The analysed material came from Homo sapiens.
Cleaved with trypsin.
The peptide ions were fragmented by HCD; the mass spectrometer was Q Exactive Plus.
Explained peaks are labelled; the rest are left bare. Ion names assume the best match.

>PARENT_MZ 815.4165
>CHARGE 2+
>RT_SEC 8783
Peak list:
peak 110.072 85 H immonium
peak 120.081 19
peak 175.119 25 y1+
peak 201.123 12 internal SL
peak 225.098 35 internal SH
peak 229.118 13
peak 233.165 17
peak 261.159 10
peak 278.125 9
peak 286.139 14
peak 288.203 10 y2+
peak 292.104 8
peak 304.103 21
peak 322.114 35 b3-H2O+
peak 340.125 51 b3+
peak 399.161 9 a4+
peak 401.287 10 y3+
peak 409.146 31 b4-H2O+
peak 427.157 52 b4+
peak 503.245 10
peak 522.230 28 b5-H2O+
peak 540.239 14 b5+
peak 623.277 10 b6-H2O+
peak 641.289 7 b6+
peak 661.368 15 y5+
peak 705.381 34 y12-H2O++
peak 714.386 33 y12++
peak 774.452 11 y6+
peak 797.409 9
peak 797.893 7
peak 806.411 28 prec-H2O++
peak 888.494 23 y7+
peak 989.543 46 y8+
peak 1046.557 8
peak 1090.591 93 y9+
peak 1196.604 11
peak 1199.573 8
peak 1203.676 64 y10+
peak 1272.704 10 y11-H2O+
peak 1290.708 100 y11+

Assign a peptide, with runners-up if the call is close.
DSHSLTTNIMEILR (99%)

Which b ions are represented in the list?
b3, b4, b5 and b6.